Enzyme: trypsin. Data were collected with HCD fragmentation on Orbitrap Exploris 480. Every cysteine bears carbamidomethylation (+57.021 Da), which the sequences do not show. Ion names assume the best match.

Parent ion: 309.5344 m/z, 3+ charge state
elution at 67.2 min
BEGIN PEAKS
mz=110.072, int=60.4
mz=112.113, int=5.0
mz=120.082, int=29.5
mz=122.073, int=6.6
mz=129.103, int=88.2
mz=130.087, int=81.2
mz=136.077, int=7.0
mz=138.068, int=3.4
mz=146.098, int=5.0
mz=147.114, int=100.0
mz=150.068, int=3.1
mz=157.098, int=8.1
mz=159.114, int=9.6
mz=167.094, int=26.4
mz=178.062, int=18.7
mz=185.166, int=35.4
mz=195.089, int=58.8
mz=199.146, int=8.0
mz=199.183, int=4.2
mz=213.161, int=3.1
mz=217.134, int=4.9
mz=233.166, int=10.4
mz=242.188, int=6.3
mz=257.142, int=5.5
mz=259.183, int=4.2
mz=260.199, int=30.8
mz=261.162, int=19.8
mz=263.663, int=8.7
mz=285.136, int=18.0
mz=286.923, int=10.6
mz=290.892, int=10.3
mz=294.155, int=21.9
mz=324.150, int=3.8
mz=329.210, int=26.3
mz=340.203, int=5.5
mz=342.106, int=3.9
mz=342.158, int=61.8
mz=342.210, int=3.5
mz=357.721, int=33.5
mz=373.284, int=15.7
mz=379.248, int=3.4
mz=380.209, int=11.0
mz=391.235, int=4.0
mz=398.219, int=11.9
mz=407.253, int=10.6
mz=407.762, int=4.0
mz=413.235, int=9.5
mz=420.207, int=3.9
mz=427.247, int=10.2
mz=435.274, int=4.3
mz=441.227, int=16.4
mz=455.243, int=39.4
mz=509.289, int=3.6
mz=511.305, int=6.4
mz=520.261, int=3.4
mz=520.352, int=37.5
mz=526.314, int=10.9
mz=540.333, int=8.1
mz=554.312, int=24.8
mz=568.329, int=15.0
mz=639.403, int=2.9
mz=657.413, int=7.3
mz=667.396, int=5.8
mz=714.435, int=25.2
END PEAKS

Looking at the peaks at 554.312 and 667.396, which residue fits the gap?
The observed gap, 113.084, agrees with the residue mass of leucine or isoleucine (L/I), 113.084.

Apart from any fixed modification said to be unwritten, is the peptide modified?
No, none.

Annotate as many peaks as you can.
110.072: imm. H | 120.082: imm. F | 129.103: y1-H2O | 130.087: y1-NH3 | 147.114: y1 | 157.098: internal VG | 167.094: internal GH-CO | 185.166: a2 | 195.089: internal GH | 213.161: b2 | 233.166: internal FL-CO | 242.188: a3 | 257.142: internal HF-CO | 260.199: y2 | 261.162: internal FL | 285.136: internal HF | 329.210: y5++ | 342.158: internal GHF | 357.721: y6++ | 373.284: y3 | 398.219: internal HFL | 407.253: y7++ | 441.227: internal VGHF | 455.243: internal GHFL | 511.305: internal HFLL | 520.352: y4 | 526.314: a5 | 554.312: b5 | 639.403: a6 | 657.413: y5 | 667.396: b6 | 714.435: y6

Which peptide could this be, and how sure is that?
LVGHFLLK
Reliability: 0.99

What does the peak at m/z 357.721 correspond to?
The peak at m/z 357.721 is y6++: the last 6 residues (GHFLLK), charge 2+.

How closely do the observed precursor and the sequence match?
The computed m/z is 309.5323; the error is therefore +6.9 ppm.

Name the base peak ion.
Assignment for m/z 147.114: y1, i.e. the last residue (K), charge 1+.